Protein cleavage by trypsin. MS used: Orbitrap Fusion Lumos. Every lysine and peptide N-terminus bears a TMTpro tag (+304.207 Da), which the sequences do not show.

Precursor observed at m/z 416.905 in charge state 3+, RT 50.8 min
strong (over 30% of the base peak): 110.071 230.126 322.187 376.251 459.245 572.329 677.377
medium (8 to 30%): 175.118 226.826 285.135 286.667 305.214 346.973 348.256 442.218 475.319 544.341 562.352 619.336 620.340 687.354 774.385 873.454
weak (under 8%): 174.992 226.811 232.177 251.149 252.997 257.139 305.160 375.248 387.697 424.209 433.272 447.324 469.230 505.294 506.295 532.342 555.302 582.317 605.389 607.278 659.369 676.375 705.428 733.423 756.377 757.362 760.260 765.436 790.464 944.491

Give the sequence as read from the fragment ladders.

Since the precursor at m/z 416.905 has charge 3+, its neutral mass is 1247.693 Da.

Take water plus a proton (19.018) as the start and read the y series from the C-terminus:
y1 175.118: +156.100 = R
y2 322.187: +147.069 = F
y3 459.245: +137.058 = H
y4 572.329: +113.084 = L/I
y5 687.354: +115.025 = D
y6 774.385: +87.031 = S
y7 873.454: +99.069 = V
From: last y ion; to: whole peptide (MH+); difference: 375.25 = A with the terminal +304.21

b series, read from the N-terminus, beginning at a proton (1.007):
b1 376.251: +375.244 = A with the terminal +304.21
b2 475.319: +99.068 = V
b3 562.352: +87.033 = S
b4 677.377: +115.025 = D
b5 790.464: +113.087 = L/I
The last b ion falls 440.23 short of MH+ minus water, which corresponds to a gap, not read here

The assignment is AVSDIHFR, and calculation gives its mass as 1247.695 Da. These steps cannot tell L from I.

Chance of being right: 99%
Peaks accounted for: 110.071 is imm. H | 175.118 is y1 | 230.126 is y3 2+ | 251.149 is internal IH | 257.139 is internal HF-CO | 285.135 is internal HF | 286.667 is y4 2+ | 305.160 is y2-NH3 | 305.214 is whole tag | 322.187 is y2 | 348.256 is a1 | 376.251 is b1 | 387.697 is y6 2+ | 442.218 is y3-NH3 | 447.324 is a2 | 459.245 is y3 | 475.319 is b2 | 544.341 is b3-H2O | 555.302 is y4-NH3 | 562.352 is b3 | 572.329 is y4 | 659.369 is b4-H2O | 677.377 is b4 | 687.354 is y5 | 756.377 is y6-H2O | 757.362 is y6-NH3 | 774.385 is y6 | 790.464 is b5 | 873.454 is y7